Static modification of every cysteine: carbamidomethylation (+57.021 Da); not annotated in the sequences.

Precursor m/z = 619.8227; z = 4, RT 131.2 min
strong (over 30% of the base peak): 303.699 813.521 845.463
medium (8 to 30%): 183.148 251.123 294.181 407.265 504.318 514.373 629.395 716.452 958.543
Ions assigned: y2+ 294.181 | y3+ 407.265 | y4+ 504.318 | y7+ 813.521 | a2+ 251.123
Best candidate: MFGDDLAAEIEEDKVPVLPIFK - 0.60
Neutral mass: 2475.262 Da

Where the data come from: organism=Streptococcus mutans serotype C. Sample conditions: material: cytoplasmic membrane; medium: Terleckyj defined medium; genotype: srtA deletion. Peptides were produced with trypsin as the protease. Analysis was carried out on Q Exactive HF.